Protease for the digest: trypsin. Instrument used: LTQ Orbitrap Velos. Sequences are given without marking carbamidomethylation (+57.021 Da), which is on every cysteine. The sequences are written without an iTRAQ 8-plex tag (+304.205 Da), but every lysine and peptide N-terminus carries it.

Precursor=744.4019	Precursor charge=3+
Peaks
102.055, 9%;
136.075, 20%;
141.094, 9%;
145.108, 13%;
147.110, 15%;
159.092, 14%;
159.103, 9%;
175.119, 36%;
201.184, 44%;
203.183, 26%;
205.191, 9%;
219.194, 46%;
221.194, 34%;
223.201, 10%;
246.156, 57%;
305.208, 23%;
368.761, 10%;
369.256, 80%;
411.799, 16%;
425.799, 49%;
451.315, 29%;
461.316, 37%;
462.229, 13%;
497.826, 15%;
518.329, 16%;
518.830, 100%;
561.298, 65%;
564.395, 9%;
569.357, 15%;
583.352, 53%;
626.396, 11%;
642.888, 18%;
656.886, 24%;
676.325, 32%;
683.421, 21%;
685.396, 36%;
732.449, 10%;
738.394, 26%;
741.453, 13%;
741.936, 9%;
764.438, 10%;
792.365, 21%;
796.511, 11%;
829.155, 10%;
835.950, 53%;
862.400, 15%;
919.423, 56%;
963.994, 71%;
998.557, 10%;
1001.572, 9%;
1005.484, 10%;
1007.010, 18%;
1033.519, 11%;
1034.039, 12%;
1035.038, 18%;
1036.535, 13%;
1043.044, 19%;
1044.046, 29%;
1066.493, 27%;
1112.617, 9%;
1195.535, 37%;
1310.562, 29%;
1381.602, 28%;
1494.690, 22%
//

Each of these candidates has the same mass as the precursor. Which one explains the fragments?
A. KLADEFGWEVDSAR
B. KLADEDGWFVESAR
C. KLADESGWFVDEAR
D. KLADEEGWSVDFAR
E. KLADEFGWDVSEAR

Chosen: E (KLADEFGWDVSEAR).

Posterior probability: 0.99
Peak assignments: [(175.119, "y1"), (246.156, "y2"), (462.229, "y4"), (561.298, "y5"), (676.325, "y6"), (862.400, "y7"), (919.423, "y8"), (1066.493, "y9"), (1195.535, "y10"), (1310.562, "y11"), (1381.602, "y12"), (1494.690, "y13"), (369.256, "b1++"), (425.799, "b2++"), (461.316, "b3++"), (518.830, "b4++"), (583.352, "b5++"), (656.886, "b6++"), (685.396, "b7++"), (835.950, "b9++"), (738.394, "parent-H2O+++"), (102.055, "imm E"), (159.092, "imm W")]